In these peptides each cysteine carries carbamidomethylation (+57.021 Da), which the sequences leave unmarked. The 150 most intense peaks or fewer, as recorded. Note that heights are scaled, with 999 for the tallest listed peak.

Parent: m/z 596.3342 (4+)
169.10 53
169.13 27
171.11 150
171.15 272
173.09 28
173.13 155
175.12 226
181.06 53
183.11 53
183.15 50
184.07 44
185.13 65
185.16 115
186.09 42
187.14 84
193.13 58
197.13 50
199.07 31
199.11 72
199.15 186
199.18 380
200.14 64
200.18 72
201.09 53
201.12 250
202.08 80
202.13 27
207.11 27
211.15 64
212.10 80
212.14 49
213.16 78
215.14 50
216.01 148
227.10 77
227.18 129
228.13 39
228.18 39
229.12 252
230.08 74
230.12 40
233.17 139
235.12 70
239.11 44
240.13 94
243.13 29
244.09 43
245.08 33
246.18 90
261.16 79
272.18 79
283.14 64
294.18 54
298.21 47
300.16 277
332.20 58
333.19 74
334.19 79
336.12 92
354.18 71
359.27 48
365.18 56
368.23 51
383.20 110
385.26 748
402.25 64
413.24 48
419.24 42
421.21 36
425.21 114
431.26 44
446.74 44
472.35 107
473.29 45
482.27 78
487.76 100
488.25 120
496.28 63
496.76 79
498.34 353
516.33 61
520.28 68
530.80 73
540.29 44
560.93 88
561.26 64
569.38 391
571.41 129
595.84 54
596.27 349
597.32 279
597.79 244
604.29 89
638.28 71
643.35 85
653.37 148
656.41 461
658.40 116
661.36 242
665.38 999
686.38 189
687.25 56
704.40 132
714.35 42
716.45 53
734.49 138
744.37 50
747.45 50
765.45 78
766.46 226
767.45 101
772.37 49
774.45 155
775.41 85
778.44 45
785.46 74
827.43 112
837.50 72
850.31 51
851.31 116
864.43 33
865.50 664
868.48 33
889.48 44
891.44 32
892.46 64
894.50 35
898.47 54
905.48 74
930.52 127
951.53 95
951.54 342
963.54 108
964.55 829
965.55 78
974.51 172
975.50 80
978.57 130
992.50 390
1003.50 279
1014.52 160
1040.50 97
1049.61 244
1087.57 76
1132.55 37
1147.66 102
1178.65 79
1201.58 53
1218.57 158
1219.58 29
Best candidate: APLHTALSNSIVEAISIPHVANK
Certainty: 99%
Chemical formula: C106H176N30O32 | Error: +0.4 ppm | Cleavages seen: 15 of 22 | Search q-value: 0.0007 | From protein: GRB10-interacting GYF protein 2 (gigyf2, Q4KME6) | Protein's organism: Danio rerio
Fragment assignments: 169.10: b2; 261.16: y2; 300.16: int VEA; 332.20: y3; 333.19: y6 2+; 334.19: int PHV; 413.24: int IVEA; 419.24: b4; 431.26: y4; 487.76: b10-H2O 2+; 488.25: b10-NH3 2+; 496.76: b10 2+; 520.28: b5; 665.38: y6; 704.40: b7; 778.44: y7; 865.50: y8; 905.48: b9; 974.51: b10-H2O; 975.50: b10-NH3; 978.57: y9; 992.50: b10; 1049.61: y10; 1087.57: b11-H2O; 1178.65: y11

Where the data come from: Sampled organism(s): Danio rerio. Sample details: material: regenerating mandible tissue. The digestion used trypsin. Analysis was carried out on Q Exactive HF. Peaks come from MaxQuant's processed lists, in which most multiply charged fragments are given as 1+.